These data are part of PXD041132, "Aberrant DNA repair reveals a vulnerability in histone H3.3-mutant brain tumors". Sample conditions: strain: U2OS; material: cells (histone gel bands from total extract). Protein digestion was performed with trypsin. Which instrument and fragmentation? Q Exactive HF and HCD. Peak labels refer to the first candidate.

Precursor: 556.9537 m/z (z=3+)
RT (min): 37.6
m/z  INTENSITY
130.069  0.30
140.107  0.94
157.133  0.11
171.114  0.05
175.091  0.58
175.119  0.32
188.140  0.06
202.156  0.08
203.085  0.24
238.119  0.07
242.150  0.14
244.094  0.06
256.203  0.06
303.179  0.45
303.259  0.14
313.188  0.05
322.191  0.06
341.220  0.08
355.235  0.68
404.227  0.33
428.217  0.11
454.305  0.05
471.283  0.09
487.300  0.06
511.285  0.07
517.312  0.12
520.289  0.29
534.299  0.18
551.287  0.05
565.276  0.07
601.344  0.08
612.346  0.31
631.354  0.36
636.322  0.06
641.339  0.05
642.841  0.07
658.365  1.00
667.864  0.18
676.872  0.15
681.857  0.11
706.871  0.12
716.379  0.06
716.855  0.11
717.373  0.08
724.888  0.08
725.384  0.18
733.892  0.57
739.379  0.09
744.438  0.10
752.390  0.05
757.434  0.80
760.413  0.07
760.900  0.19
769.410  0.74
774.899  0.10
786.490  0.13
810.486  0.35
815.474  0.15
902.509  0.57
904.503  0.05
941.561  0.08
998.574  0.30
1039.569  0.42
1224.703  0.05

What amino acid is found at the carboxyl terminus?
That is arginine (R).

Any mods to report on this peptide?
Yes, as follows: propionylation on K5 and propionylation on K8.

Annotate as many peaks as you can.
y1 +R	175.12
y2 +Q	303.18
y3 +T	404.23
y4 +I	517.31
y5 +N	631.35
y6 +K(+56.03)	815.47
y7 +S	902.51
y8 +H	1039.57
y8 2+	520.29
y9 2+ +K(+56.03)	612.35
y10 2+ +E	676.87
y11 2+ +N	733.89
y12 2+ +A	769.41
b2 +MA	203.09
y8-H2O 2+	511.29
y10-H2O 2+	667.86
y11-H2O 2+	724.89
y11-NH3 2+	725.38
y12-NH3 2+	760.90
a2	175.09
prec-NH3 3+	551.29
internal NE	244.09
internal K(+56.03)H	322.19
internal NEK(+56.03)	428.22
internal NEK(+56.03)H	565.28

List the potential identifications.
MANEK(+56.03)HSK(+56.03)NITQR
Probability correct: 90%

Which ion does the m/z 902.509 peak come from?
The peak at m/z 902.509 is y7: the last 7 residues (SKNITQR), charge 1+.